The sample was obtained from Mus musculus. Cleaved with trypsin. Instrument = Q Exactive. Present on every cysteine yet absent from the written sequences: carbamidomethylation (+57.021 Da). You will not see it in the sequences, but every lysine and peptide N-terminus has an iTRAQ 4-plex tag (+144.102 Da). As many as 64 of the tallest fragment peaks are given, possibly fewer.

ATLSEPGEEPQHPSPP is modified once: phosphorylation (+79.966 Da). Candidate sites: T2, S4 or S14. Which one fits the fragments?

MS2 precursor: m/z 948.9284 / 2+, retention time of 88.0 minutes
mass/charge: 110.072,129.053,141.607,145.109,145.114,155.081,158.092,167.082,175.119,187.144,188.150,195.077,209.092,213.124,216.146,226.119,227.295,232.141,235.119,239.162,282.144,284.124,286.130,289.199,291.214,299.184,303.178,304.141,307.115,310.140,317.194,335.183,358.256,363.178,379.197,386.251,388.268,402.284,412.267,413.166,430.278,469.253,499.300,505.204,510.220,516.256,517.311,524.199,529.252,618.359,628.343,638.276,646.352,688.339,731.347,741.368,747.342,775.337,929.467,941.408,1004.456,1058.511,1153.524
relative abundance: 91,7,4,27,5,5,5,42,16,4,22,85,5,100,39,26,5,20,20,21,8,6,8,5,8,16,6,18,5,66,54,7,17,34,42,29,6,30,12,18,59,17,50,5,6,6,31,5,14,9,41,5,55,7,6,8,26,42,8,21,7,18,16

Localization to S14 is in line with b4 at 517.311, b5 at 646.352 and b9 at 1058.511; localization to S4 is not. Ion evidence (b2 at 317.194, b3 at 430.278 and b5 at 646.352) fits S14, not T2. The peptide is ATLSEPGEEPQHPS(+79.97)PP; the site is S14.

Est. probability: 99%
Fragment matches:
m/z 110.072: immonium H
m/z 145.109: tag ion
m/z 155.081: int(PG)
m/z 188.150: a1
m/z 213.124: y2
m/z 216.146: b1
m/z 226.119: int(PQ)
m/z 235.119: int(HP)
m/z 282.144: y3-H3PO4
m/z 284.124: int(EPG)
m/z 289.199: a2
m/z 299.184: b2-H2O
m/z 317.194: b2
m/z 363.178: int(PQH)
m/z 379.197: y4-H3PO4
m/z 402.284: a3
m/z 412.267: b3-H2O
m/z 413.166: int(EPGE)
m/z 430.278: b3
m/z 499.300: b4-H2O
m/z 510.220: int(PGEEP)
m/z 516.256: y5-H3PO4
m/z 517.311: b4
m/z 618.359: a5
m/z 628.343: b5-H2O
m/z 638.276: int(PGEEPQ)
m/z 646.352: b5
m/z 741.368: y7-H3PO4
m/z 929.467: b8
m/z 1058.511: b9
m/z 1153.524: y11-H3PO4